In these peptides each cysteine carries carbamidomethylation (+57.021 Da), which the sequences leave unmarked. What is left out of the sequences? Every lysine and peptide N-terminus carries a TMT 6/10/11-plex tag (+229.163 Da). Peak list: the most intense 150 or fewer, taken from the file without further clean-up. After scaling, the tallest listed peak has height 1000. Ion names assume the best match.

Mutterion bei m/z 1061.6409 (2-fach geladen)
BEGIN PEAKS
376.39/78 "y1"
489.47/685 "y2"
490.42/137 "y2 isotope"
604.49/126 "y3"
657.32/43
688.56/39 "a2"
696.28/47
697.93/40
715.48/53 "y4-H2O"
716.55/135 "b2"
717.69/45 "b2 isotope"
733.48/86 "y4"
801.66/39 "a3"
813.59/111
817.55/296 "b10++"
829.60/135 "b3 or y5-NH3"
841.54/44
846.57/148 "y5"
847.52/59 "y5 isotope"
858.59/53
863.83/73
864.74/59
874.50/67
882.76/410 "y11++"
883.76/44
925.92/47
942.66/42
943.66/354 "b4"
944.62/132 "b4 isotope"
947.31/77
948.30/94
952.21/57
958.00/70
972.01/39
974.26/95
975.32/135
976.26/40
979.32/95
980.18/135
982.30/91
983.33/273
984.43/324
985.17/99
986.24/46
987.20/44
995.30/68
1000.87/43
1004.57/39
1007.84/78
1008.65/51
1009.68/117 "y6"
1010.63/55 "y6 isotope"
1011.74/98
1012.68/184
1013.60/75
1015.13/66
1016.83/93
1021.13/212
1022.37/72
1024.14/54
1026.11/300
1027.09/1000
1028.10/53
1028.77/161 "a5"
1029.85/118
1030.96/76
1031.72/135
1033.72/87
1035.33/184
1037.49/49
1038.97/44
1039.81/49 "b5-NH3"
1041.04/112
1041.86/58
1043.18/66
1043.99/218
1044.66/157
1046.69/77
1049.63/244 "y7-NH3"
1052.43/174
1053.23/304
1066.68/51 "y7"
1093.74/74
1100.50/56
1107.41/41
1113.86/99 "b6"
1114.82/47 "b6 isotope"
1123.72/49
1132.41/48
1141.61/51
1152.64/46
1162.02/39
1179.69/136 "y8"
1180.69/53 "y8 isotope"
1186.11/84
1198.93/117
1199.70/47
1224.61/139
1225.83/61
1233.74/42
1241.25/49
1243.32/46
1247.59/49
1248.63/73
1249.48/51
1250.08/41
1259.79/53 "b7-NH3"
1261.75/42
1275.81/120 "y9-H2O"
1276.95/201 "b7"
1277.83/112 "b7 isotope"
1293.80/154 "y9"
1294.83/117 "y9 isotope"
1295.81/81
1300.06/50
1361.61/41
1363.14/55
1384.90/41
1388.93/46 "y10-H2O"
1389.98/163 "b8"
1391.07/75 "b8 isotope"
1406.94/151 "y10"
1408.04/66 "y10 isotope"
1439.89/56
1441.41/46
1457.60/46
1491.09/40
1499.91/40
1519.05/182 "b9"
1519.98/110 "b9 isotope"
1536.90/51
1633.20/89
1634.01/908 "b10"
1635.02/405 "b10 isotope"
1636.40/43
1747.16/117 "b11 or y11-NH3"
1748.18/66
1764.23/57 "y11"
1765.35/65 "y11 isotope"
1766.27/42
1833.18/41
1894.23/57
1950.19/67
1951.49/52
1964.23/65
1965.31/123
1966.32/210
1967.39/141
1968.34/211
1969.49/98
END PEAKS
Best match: EKLNIGYIEDLK
Confidence: almost certain
Theoretical neutral mass: 2121.2654 Da | Error: +0.9 ppm | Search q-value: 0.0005 | Protein: Plasminogen activator inhibitor 2 (SERPINB2, P05120) | Residues: 239-250 | Taxon: Homo sapiens | Order not shown by the fragments: none

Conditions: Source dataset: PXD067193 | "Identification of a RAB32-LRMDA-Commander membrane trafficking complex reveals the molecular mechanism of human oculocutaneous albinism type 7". This sample is of Homo sapiens origin. Sample conditions: material: GFP-trap pulldown from cultured cells; treatment: GFP-trap pull-down; method: TMT 10plex, high-pH fractionated, SPS-MS3, Proteome Discoverer result file. Proteins were proteolysed with trypsin. Fragmented using CID. Fragment m/z values are accurate only to about 0.5.